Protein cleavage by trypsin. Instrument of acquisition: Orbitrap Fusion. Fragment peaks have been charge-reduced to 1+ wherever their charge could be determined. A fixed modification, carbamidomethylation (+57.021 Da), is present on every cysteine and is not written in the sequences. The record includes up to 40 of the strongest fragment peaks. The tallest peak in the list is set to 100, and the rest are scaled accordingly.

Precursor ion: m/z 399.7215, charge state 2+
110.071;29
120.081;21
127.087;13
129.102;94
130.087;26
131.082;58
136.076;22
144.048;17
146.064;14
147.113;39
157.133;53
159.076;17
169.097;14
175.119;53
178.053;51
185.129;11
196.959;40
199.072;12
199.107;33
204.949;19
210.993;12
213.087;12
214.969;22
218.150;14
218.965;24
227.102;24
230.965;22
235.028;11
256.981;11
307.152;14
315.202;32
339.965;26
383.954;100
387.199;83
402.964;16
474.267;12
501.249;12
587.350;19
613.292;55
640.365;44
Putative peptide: TGPIDPAK
How sure: probable, 95%
Competing matches: none close
Modified residues: none
Elemental formula: C35H59N9O12
Calculated mass: 797.4283 Da
Backbone bonds with an ion: 4 of 7
Peak labels: y1 (147.113) | y2 (218.150) | y3 (315.202) | y6 (640.365) | b2 (159.076) | y1-H2O (129.102) | y1-NH3 (130.087) | a2 (131.082)